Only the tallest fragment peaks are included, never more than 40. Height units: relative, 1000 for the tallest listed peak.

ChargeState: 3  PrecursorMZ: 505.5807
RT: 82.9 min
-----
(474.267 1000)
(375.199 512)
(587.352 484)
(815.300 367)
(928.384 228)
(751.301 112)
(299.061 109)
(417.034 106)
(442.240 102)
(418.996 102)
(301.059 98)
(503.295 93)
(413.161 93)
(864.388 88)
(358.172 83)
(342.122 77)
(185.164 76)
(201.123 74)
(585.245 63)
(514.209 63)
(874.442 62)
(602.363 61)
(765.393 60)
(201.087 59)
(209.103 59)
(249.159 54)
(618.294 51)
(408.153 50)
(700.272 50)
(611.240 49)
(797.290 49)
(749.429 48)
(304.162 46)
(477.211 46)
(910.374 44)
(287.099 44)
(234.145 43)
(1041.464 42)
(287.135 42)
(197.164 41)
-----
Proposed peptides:
- GM[Oxidation]HATADDLLVAER 0.99
PTMs: oxidation on M2; Formula: C62H103N19O23S; Calculated mass: 1513.7195 Da; Mass error: +0.5 ppm; Matched intensity: 73%; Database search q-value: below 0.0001; Neutral mass: 1513.720 Da; Stretches of unproven order: G1-H3, E13-R14
Matched peaks: int. AE at 201.087, int. HA at 209.103, y2-NH3+ at 287.135, y2+ at 304.162, b3+ at 342.122, y3-NH3+ at 358.172, y3+ at 375.199, b8++ at 408.153, b4+ at 413.161, y4+ at 474.267, b5+ at 514.209, b6+ at 585.245, y5+ at 587.352, b7+ at 700.272, b8-CH4SO+ at 751.301, b8-H2O+ at 797.290, b8+ at 815.300, b9-CH4SO+ at 864.388, b9-H2O+ at 910.374, b9+ at 928.384, b10+ at 1041.464

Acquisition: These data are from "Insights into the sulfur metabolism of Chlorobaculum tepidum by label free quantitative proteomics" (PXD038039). The biological source of the sample is Chlorobaculum tepidum TLS. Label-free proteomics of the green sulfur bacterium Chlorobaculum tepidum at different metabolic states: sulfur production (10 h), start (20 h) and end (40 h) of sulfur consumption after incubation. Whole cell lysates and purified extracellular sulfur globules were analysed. Conditions of this sample: material: whole cell lysate; time: 20 hours post incubation. Protein cleavage by trypsin. Peptide fragmentation: HCD.